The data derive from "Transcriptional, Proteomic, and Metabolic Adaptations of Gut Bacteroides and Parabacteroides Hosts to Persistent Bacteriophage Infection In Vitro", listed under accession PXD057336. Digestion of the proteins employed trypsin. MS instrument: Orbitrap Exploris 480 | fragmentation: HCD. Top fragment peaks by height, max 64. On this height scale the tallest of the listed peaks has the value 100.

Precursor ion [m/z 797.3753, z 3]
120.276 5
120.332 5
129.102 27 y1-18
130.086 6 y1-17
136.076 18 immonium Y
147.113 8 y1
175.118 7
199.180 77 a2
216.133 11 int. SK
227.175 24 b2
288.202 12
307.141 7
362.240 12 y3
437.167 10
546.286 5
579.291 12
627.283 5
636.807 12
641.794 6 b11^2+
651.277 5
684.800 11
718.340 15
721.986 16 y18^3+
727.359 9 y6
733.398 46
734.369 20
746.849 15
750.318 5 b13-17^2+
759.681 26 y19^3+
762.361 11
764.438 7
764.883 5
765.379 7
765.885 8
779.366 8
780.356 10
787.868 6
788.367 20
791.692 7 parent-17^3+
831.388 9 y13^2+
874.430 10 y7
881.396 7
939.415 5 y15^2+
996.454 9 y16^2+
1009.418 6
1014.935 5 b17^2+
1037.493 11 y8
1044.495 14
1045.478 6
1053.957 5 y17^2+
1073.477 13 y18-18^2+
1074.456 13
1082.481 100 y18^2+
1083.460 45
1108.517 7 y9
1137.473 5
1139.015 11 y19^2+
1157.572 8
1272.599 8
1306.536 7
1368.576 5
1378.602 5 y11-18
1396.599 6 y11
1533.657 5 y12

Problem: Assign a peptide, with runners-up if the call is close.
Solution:
#1 IIGDNTDKHC[Carbamidomethyl]QAYFSYDSKK (confident, 99%)